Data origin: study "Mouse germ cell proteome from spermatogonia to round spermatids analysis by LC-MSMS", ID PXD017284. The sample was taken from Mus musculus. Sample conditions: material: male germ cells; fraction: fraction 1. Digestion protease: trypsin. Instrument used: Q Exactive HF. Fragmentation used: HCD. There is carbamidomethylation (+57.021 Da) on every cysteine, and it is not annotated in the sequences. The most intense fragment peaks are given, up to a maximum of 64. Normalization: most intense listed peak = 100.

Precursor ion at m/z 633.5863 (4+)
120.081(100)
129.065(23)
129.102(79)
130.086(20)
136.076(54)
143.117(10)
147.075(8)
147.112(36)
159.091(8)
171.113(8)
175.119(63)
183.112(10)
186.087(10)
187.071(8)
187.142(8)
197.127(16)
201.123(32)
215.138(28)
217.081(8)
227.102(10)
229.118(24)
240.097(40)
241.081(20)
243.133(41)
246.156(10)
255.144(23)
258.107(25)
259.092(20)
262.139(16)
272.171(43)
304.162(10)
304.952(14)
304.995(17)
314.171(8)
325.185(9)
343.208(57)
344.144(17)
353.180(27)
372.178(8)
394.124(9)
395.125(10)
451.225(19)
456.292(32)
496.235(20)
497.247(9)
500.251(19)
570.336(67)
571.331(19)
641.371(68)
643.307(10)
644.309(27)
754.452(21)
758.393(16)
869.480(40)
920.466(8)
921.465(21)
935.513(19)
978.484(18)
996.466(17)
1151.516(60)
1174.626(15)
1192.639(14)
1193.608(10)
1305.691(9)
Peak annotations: y1 175.119; y2 272.171; y3 343.208; y4 456.292; y5 570.336; y6 641.371; y7 754.452; y8 869.480; b2 258.107; b12 1305.691; y2-NH3 255.144; b2-H2O 240.097; b2-NH3 241.081; b3-H2O 353.180; b9-H2O 978.484; int LEA 314.171; int EVD 344.144; int IEE 372.178
Proposed peptide: EQLEAAKPEPVIEEVDLANLAPR - very high
Formula: C111H183N29O38; Theoretical neutral mass: 2530.3279 Da; Mass error: -4.7 ppm; Share of listed intensity explained: 38%; Bonds covered: 10 of 22; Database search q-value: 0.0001; Species: Mus musculus